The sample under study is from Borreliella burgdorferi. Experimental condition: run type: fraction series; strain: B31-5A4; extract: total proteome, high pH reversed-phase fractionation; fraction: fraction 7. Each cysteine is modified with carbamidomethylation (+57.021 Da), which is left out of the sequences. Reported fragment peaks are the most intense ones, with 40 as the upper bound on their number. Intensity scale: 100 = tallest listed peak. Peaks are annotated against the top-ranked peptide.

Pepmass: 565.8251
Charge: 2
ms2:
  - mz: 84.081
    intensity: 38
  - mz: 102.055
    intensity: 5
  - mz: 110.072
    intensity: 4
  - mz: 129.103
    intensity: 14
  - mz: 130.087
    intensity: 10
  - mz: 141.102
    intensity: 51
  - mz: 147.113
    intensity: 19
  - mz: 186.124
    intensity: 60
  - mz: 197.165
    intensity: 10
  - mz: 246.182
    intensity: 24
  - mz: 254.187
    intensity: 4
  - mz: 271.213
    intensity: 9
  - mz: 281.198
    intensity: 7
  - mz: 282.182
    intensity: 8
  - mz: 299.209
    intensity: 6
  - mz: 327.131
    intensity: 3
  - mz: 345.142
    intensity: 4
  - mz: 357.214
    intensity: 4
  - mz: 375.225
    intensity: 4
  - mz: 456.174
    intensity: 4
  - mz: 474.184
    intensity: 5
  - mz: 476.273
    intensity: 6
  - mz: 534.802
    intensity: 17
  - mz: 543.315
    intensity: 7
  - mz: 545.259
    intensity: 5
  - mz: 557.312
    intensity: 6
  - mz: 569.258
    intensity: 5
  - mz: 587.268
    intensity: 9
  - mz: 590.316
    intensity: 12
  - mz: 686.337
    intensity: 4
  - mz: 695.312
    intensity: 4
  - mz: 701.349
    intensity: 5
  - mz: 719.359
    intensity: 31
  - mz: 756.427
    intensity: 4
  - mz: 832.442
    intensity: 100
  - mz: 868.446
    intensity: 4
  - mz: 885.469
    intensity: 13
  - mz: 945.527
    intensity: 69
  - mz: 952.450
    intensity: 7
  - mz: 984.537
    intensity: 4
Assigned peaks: no assignments
Top candidate: no reliable match